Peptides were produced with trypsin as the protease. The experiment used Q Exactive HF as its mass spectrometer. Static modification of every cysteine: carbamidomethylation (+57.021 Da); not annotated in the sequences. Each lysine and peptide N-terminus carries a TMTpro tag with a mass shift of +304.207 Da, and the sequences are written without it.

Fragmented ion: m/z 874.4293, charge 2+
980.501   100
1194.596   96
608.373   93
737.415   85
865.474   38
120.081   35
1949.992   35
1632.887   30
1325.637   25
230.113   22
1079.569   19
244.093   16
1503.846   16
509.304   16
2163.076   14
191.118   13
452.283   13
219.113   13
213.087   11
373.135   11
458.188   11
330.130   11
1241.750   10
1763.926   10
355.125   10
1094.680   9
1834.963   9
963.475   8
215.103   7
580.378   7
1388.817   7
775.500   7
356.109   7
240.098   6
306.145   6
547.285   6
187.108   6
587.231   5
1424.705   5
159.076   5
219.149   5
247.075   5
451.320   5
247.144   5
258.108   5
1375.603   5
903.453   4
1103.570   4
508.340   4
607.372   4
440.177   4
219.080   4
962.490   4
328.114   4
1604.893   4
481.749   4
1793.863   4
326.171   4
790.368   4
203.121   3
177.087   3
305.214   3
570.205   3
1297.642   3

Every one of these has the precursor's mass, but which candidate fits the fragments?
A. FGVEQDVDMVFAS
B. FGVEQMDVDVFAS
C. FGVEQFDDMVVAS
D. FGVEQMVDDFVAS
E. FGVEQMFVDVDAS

Selected: A, FGVEQDVDMVFAS.

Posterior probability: 0.99
Peak identities:
m/z 120.081: imm F
m/z 159.076: y2-H2O+
m/z 177.087: y2+
m/z 187.108: DV-CO internal
m/z 191.118: FA-CO internal
m/z 215.103: DV internal
m/z 219.080: DM-CO internal
m/z 219.113: FA internal
m/z 219.149: VF-CO internal
m/z 230.113: EQ-CO internal
m/z 240.098: EQ-H2O internal
m/z 244.093: QD internal
m/z 247.075: DM internal
m/z 247.144: VF internal
m/z 258.108: EQ internal
m/z 305.214: whole tag
m/z 306.145: y3-H2O+
m/z 330.130: DVD internal
m/z 355.125: EQD-H2O internal
m/z 373.135: EQD internal
m/z 452.283: b1+
m/z 458.188: QDVD internal
m/z 509.304: b2+
m/z 580.378: a3+
m/z 608.373: b3+
m/z 737.415: b4+
m/z 865.474: b5+
m/z 962.490: b6-H2O+
m/z 963.475: b6-NH3+
m/z 980.501: b6+
m/z 1079.569: b7+
m/z 1194.596: b8+
m/z 1297.642: a9+
m/z 1325.637: b9+
m/z 1424.705: b10+